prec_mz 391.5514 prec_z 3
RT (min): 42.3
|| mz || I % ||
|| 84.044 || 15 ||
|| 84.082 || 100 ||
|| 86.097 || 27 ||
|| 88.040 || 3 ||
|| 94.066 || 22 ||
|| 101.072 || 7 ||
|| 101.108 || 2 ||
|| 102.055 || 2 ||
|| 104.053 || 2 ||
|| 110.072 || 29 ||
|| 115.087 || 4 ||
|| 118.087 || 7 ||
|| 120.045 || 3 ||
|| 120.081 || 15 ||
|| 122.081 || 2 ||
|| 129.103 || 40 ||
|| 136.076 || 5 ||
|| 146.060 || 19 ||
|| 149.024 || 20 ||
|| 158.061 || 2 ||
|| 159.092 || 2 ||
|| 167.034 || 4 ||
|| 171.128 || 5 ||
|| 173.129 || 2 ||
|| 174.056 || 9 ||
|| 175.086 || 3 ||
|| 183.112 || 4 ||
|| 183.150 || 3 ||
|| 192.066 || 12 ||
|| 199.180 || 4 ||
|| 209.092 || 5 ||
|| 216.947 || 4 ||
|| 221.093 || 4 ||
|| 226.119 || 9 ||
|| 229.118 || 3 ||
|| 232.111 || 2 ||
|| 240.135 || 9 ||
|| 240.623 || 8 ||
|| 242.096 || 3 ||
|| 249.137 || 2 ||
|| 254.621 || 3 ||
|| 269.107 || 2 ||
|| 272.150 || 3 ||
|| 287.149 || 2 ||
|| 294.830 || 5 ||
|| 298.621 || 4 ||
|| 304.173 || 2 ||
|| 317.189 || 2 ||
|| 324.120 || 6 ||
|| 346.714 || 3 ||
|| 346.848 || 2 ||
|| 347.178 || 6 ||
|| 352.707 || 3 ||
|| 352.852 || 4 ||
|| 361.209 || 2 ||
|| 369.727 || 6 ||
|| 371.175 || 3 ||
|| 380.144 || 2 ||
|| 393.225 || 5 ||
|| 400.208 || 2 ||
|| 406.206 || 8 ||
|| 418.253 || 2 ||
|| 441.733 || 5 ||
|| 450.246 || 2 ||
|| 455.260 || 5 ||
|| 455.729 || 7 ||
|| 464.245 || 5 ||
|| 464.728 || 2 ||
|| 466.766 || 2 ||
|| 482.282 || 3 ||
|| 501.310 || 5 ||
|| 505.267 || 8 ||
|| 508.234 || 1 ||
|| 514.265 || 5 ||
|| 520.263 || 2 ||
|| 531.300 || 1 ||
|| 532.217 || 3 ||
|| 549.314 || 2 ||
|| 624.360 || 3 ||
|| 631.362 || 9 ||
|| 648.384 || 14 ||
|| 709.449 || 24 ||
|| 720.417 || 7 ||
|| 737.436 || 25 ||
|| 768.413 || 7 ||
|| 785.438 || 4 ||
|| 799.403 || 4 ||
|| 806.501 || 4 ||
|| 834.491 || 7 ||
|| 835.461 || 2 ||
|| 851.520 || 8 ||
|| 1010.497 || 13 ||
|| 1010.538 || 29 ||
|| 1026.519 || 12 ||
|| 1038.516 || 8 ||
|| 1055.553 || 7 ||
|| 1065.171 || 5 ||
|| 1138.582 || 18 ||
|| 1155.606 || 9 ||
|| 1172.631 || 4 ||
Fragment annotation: 118.09 y1 +V, 501.31 y4 +RVQ, 648.38 y5 +F, 785.44 y6 +H, 393.23 y6++, 464.25 b7++, 1055.55 b8 +Q, 229.12 y2-NH3, 631.36 y5-NH3, 768.41 y6-NH3, 514.27 y8-NH3++, 240.14 b2-NH3, 371.18 b3-NH3, 508.23 b4-NH3, 254.62 b4-NH3++, 406.21 b6-NH3++, 1038.52 b8-NH3, 101.11 a1, 1172.63 precursor, 84.04 imm(Q-NH3), 84.08 imm(K-NH3), 101.07 imm(Q), 104.05 imm(M), 110.07 imm(H), 120.08 imm(F)
Hits:
1. KQMHFRVQV (99%)
PTMs: none | Formula: C52H85N17O12S | Intensity explained: 36% | From protein: Cytoplasmic 60S subunit biogenesis factor ZNF622 (ZNF622, Q969S3) | Taxon: Homo sapiens

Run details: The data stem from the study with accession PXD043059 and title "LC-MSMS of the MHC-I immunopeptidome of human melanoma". Organism of origin: Homo sapiens. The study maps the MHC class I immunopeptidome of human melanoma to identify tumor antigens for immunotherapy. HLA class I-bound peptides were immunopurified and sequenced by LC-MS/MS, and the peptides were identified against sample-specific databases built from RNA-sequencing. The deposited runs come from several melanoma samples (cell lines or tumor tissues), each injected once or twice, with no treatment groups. Conditions of this sample: extract: MHC class I immunoprecipitated peptides. Measurement was carried out with no protease digestion. What were the spectra measured on? orbitrap.